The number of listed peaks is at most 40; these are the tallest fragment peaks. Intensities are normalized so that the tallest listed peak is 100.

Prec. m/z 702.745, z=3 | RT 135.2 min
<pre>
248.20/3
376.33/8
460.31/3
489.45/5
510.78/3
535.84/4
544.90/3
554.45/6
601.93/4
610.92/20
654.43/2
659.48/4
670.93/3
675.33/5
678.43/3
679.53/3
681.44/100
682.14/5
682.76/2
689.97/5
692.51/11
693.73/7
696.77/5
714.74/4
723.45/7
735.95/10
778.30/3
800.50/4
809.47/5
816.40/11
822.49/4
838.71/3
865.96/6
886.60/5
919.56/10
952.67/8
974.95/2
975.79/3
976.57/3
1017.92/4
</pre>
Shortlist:
  [+229.1629]-K[+229.1629]NFATSLYSM[+15.9949]IK[+229.1629] - secure
Modifications: a TMT 6/10/11-plex tag on the N-terminus, a TMT 6/10/11-plex tag on K1, oxidation on M10 and a TMT 6/10/11-plex tag on K12 | Calculated mass: 2105.2163 Da | Matched intensity: 31% | Source protein: Annexin A5 (Anxa5, P48036) | Position in protein: 288-299 | Organism: Mus musculus | Residues whose order the peaks leave open: K1-A4, T5-S6
Labelled peaks:
mz,ion
610.92,b7^2+
692.51,b8^2+
735.95,b9^2+
919.56,b4
376.33,y1
723.45,y4
554.45,b6^2+
865.96,b11^2+
809.47,b10^2+
886.60,y5
489.45,y2
460.31,b4^2+

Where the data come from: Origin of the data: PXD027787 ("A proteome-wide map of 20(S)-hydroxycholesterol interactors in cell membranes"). Taxon: Mus musculus. Sample conditions: strain: NIH3T3; material: cell lysate; extract: biotinylated 20(S)-hydroxycholesterol probe pulldown; method: TMT6plex labelling, real-time search. Digestion of the proteins employed trypsin. Fragmented by CID. Fragment tolerance: 0.5 m/z.